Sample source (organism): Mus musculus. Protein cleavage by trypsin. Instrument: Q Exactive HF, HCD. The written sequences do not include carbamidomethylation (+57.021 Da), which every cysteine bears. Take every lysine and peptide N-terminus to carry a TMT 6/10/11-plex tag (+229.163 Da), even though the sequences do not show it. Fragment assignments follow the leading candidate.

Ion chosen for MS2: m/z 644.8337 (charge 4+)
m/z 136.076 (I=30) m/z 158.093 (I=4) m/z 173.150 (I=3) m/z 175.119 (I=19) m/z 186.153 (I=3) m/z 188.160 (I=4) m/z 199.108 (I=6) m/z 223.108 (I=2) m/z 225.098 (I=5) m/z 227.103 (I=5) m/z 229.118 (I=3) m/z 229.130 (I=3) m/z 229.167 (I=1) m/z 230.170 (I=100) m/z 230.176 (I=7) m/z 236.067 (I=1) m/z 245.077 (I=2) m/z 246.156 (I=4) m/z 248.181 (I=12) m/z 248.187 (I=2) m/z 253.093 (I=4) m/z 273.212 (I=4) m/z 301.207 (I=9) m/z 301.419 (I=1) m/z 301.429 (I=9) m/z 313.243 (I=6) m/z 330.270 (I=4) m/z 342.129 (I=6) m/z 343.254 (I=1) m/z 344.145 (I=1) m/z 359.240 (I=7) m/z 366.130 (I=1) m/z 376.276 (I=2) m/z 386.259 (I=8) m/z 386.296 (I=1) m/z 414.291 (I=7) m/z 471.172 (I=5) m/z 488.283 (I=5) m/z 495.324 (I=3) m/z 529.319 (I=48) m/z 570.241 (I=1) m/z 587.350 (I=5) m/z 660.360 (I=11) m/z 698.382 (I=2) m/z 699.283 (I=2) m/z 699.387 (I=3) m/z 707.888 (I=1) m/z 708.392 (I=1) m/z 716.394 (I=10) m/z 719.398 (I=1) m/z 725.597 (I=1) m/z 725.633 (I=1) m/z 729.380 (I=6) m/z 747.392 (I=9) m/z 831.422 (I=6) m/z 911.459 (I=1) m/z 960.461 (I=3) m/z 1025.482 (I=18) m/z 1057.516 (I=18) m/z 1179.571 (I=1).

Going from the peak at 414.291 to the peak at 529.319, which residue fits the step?
Delta = 115.028; match: aspartate (D) (residue mass 115.027).

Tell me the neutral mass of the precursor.
2575.306 Da, where the mass equals 4 times (m/z − 1.00728).

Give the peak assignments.
y1 +R 175.12, y2 +A 246.16, y3 +L 359.24, y4 +E 488.28, y5 +V 587.35, y6 +E 716.39, y7 +D 831.42, y8 +E 960.46, y9 +P 1057.52, y10++ +K 707.89, b1 +A 301.21, b2 +L 414.29, b3 +D 529.32, b4 +M 660.36, b5 +S 747.39, b7 +YD 1025.48, y1-NH3 158.09, y2-NH3 229.13, y6-H2O 698.38, b5-H2O 729.38, a1 273.21, a2 386.30, a5 719.40, int PE-CO 199.11, int DH-CO 225.10, int PE 227.10, int LD 229.12, int ED 245.08, int DH 253.09, int PED 342.13, int DEV 344.15, int SYD 366.13, int PEDE 471.17, int HK 495.32, int PEDEV 570.24, int PEDEVE 699.28, int KPED 699.39, Imm-Y 136.08, cleaved tag 230.17, y10++ isotope 708.39

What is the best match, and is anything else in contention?
ALDMSYDHKPEDEVELAR
Probability correct: 99%